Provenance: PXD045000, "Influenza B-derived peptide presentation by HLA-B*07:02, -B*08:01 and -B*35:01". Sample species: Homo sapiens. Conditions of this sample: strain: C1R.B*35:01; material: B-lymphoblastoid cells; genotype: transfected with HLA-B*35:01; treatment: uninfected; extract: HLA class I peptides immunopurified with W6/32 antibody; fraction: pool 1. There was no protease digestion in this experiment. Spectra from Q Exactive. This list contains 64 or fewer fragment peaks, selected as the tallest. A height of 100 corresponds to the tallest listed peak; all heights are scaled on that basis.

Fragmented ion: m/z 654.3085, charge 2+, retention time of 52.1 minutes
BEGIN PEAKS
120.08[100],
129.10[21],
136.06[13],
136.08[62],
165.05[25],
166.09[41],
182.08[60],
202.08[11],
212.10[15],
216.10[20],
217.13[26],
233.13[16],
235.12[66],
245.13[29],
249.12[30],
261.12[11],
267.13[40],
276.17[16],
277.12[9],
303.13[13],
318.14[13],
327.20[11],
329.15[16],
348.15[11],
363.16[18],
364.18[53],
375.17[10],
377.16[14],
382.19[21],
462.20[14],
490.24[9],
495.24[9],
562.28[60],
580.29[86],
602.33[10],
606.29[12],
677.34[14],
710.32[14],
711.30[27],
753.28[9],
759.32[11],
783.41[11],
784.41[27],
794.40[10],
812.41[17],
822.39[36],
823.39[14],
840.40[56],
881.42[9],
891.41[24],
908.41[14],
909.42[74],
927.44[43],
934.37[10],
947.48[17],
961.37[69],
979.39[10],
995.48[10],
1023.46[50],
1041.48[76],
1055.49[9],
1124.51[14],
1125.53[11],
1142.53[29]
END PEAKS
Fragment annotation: {"580.29": "b5", "1041.48": "b9", "909.42": "b8-H2O", "235.12": "b2", "136.08": "immonium Y", "562.28": "b5-H2O", "840.40": "b7", "364.18": "b3-H2O", "1023.46": "b9-H2O", "927.44": "b8", "166.09": "y1", "267.13": "y2", "822.39": "b7-H2O", "249.12": "y2-H2O", "1142.53": "b10", "245.13": "internal PF", "711.30": "y6-NH3", "217.13": "internal PF-CO", "382.19": "b3", "216.10": "internal NT", "363.16": "y3-H2O", "812.41": "a7", "233.13": "internal PY-CO", "677.34": "b6", "710.32": "y6-H2O", "908.41": "y8-H2O", "462.20": "internal PYSN", "1124.51": "b10-H2O", "303.13": "internal SNT", "202.08": "internal SN", "348.15": "internal PYS", "261.12": "internal PY", "1055.49": "y9-H2O"}
Peptide matches: {"HPFPTPYSNTF": "firm"}
Mods: none
Calculated mass: 1306.5982 Da
Cleavages seen: 8 of 10
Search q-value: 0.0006
From protein: Selenocysteine insertion sequence-binding protein 2-like (SECISBP2L, Q93073)
Residues: 124-134
Measured neutral mass: 1306.602 Da